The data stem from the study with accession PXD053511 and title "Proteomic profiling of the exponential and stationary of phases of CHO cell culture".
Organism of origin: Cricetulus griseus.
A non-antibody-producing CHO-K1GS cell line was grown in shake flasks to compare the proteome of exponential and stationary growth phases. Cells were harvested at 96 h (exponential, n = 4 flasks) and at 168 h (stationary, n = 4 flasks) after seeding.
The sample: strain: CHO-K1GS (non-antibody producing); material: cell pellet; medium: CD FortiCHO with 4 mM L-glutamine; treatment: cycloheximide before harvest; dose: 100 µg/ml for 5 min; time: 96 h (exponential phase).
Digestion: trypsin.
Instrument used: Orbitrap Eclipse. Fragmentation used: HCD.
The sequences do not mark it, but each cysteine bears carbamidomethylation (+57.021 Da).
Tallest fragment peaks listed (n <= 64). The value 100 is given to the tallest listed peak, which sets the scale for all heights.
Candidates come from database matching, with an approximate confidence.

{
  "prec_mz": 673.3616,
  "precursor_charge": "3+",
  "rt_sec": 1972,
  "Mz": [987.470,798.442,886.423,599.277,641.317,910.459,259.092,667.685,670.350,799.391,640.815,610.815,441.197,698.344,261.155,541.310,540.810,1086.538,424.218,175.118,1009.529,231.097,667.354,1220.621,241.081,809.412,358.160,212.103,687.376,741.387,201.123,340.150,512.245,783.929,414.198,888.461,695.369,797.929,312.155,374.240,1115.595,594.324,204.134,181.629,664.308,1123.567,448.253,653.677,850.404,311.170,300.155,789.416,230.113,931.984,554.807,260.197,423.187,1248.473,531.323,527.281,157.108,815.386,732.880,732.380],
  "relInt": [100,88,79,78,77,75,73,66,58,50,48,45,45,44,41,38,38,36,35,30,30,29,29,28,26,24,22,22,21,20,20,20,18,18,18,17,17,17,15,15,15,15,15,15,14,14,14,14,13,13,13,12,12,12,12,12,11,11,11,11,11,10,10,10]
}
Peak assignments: 204.134 is y2 +GK, 261.155 is y3 +G, 424.218 is y4 +Y, 594.324 is y6 +GI, 695.369 is y7 +T, 809.412 is y8 +N, 910.459 is y9 +T, 1123.567 is y11 +NV, 1220.621 is y12 +P, 610.815 is y12 2+, 541.310 is b5, 670.350 is b6 +E, 798.442 is b7 +K, 448.253 is b8 2+ +P, 554.807 is b10 2+ +NV, 741.387 is b14 2+, 797.929 is b15 2+ +I, 732.380 is b14-H2O 2+, 732.880 is b14-NH3 2+, 789.416 is b15-NH3 2+, 667.354 is parent-H2O 3+, 667.685 is parent-NH3 3+, 1009.529 is parent 2+, 311.170 is int(PNV)
What it could be: {"RPSSLEKPNVTNTGIYGGK": "firm"}
Formula: C87H144N26O29
Precursor error: +1.8 ppm
Cleavages seen: 12 of 18
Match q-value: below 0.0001
Neutral mass: 2017.063 Da
Probably co-isolated: EEVTSTVSSSYR [z=2] - 175.118 is y1, 259.092 is b2, 358.160 is b3, 512.245 is y4, 599.277 is y5, 698.344 is y6, 799.391 is y7, 886.423 is y8, 987.470 is y9, 1086.538 is y10